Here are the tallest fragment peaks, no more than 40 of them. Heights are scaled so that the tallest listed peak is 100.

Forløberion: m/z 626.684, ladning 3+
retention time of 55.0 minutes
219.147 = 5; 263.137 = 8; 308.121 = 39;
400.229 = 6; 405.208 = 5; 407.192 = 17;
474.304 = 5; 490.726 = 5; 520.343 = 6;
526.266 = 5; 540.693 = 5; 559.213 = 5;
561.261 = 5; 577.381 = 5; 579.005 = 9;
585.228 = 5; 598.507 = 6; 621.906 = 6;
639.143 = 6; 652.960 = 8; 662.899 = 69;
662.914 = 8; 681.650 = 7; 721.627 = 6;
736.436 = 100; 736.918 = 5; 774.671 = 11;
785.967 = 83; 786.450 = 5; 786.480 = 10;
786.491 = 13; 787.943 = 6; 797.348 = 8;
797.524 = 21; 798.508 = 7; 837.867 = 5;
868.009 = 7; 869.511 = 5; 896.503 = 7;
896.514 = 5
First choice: SGYVFGDINKPLLLSVR (prob. 90%)
PTMs: none
Elemental formula: C87H140N22O24
Backbone bonds with an ion: 5 of 16
From protein: pyruvate, phosphate dikinase (NEF87_001511, A0ABY6HRP1)
Protein positions: 84-100
Species: Candidatus Lokiarchaeum
Precursor neutral mass: 1877.030 Da
Peaks accounted for: 263.137 = internal-YV; 308.121 = b3; 407.192 = b4; 474.304 = y4; 662.899 = y12(2+); 736.436 = y13(2+); 785.967 = y14(2+); 797.524 = y7

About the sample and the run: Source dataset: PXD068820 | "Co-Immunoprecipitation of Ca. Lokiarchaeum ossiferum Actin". The sample was sourced from Candidatus Lokiarchaeum ossiferum. Recorded for this sample: material: formaldehyde-crosslinked cell lysate; treatment: IgG beads (control); extract: immunoprecipitation, on-bead digest. Enzymatic digestion was performed using trypsin. Recorded on timsTOF HT.